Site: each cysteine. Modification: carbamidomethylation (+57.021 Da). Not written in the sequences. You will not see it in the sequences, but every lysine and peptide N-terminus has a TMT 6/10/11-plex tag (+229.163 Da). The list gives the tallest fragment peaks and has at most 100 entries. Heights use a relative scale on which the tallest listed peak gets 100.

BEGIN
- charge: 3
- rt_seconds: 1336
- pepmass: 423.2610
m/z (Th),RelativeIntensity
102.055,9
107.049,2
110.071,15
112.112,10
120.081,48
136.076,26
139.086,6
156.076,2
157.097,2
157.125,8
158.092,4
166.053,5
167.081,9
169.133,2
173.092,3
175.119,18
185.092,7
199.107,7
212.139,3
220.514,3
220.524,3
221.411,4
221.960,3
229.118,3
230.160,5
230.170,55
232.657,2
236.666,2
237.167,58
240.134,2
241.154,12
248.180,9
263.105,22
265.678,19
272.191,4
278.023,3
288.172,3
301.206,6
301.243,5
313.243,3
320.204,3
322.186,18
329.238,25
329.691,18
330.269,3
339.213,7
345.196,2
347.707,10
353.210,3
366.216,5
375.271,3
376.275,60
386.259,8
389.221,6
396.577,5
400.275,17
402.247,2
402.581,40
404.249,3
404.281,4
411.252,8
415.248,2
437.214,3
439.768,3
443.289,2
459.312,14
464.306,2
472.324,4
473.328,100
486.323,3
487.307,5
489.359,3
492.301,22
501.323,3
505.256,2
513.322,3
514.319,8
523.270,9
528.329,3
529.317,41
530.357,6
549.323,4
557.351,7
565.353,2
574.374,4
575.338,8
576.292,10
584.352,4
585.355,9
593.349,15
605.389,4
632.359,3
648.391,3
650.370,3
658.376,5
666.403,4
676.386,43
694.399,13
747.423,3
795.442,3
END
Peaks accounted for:
y1 376.28
y2 473.33
y2^2+ 237.17
y3 574.37
b1 329.24
b2 492.30
b3 593.35
b4 694.40
b5 795.44
y3-NH3 557.35
b3-H2O 575.34
b4-H2O 676.39
a1 301.24
a2 464.31
a3 565.35
a4 666.40
imm. Y 136.08
intact tag 230.17
Peptide matches: {"VYTTTPK": "near certain"}
Modified residues: only the fixed ones; Molecular formula: C53[13C]8H100N10[15N]2O16; Monoisotopic mass: 1266.7589 Da; Precursor mass error: +1.8 ppm; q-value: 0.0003; From protein: Small ribosomal subunit protein uS12 (rpsL, A0A6P1ZIK1); Location: 37-43; Precursor neutral mass: 1266.761 Da; Residues the ladder does not order: none

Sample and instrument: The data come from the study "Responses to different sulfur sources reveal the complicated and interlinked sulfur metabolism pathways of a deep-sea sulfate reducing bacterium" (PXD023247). The material is from Oceanidesulfovibrio marinus. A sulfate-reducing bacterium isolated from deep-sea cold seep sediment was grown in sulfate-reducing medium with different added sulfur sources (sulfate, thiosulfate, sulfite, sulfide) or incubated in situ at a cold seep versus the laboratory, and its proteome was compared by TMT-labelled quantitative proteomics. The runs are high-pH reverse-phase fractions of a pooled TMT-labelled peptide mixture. Sample conditions: run type: fraction series; strain: CS1; material: cells. Protein digestion was performed with trypsin. Instrument: Q Exactive Plus, HCD.